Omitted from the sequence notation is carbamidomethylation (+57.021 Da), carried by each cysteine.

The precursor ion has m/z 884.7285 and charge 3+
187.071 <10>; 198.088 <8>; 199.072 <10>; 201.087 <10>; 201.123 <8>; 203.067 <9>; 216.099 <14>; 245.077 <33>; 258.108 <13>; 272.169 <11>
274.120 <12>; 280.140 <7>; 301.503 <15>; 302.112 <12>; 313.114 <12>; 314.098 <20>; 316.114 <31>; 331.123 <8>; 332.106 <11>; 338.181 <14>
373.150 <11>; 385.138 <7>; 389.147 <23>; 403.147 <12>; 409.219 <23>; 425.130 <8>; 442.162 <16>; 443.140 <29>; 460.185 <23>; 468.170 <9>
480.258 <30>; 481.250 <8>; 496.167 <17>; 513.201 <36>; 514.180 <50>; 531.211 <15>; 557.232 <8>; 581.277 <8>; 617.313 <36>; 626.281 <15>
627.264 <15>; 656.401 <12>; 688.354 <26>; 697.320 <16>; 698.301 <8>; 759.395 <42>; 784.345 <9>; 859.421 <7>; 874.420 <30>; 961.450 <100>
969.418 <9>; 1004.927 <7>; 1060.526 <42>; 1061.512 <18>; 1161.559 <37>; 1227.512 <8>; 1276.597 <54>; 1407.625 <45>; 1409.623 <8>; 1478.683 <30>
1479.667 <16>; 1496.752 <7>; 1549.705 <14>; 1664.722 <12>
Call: QSDEALASWDAAMDTVSDAAHAAYR
Est. probability: 99%
PTMs: none; Calculated monoisotopic mass: 2651.1558 Da; Mass error: +3.0 ppm; Cleavages seen: 20 of 24; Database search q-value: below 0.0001
Peak identities: 338.181 [y2]; 409.219 [y3]; 480.258 [y4]; 617.313 [y5]; 688.354 [y6]; 759.395 [y7]; 874.420 [y8]; 961.450 [y9]; 1060.526 [y10]; 1161.559 [y11]; 581.277 [y11²⁺]; 1276.597 [y12]; 1407.625 [y13]; 1478.683 [y14]; 1549.705 [y15]; 1664.722 [y16]; 969.418 [y18²⁺]; 1004.927 [y19²⁺]; 216.099 [b2]; 331.123 [b3]; 531.211 [b5]; 198.088 [b2-H2O]; 199.072 [b2-NH3]; 313.114 [b3-H2O]; 314.098 [b3-NH3]; 442.162 [b4-H2O]; 443.140 [b4-NH3]; 513.201 [b5-H2O]; 514.180 [b5-NH3]; 626.281 [b6-H2O]; 627.264 [b6-NH3]; 697.320 [b7-H2O]; 698.301 [b7-NH3]; 784.345 [b8-H2O]; 1227.512 [b12-H2O]; 187.071 [internal DA]; 201.087 [internal EA]; 201.123 [internal TV]; 203.067 [internal SD]; 245.077 [internal DE]; 258.108 [internal DAA]; 274.120 [internal SW]; 280.140 [internal AAH]; 302.112 [internal WD]; 316.114 [internal DEA]; 332.106 [internal SDE]; 373.150 [internal WDA]; 389.147 [internal SWD]; 403.147 [internal SDEA]; 460.185 [internal ASWD]

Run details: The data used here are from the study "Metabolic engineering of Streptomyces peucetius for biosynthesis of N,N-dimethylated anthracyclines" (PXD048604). The sample was sourced from Streptomyces peucetius subsp. caesius. Proteolysis: trypsin. Instrument used: Q Exactive HF. Fragmentation used: HCD.